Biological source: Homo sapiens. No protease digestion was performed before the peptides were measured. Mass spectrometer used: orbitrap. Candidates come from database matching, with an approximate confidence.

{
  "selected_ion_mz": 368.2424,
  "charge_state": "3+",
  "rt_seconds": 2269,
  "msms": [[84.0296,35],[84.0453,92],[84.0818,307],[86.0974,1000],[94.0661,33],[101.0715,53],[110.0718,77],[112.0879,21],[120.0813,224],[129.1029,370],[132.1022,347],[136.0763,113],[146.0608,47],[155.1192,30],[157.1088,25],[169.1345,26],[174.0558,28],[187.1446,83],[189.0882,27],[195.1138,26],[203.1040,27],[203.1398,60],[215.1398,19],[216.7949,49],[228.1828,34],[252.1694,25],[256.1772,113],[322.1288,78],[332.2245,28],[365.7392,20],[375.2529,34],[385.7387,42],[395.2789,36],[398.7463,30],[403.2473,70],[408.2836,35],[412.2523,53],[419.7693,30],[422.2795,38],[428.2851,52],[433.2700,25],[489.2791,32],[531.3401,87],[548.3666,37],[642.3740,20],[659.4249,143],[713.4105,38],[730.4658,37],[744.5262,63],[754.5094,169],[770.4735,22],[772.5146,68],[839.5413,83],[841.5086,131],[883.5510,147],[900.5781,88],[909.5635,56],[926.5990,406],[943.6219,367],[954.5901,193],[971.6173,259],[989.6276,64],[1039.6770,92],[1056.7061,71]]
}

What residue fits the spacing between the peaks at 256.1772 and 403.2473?
The observed gap, 147.0701, agrees with the residue mass of phenylalanine (F), 147.0684.

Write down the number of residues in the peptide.
9 residues long.

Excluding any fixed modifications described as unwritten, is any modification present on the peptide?
No, none.

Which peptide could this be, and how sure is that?
* RVFKKIQAL | 0.99

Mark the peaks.
imm Q-NH3: 84.0453
imm K-NH3: 84.0818
imm L/I: 86.0974
imm Q: 101.0715
imm R-NH3: 112.0879
imm F: 120.0813
y1: 132.1022
y2: 203.1398
a2: 228.1828
b2: 256.1772
a3: 375.2529
b3: 403.2473
b4: 531.3401
a6: 744.5262
b6-H2O: 754.5094
b6: 772.5146
b7-NH3: 883.5510
b7: 900.5781
a8: 943.6219
b8-NH3: 954.5901
b8: 971.6173

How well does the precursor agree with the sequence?
Against the calculated m/z of 368.2414, the error is +2.8 ppm.

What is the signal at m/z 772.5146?
The peak at m/z 772.5146 is b6: the first 6 residues (RVFKKI), charge 1+.

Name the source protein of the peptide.
Phosphatidylinositol 4-phosphate 5-kinase type-1 beta (PIP5K1B, O14986), residues 394 to 402.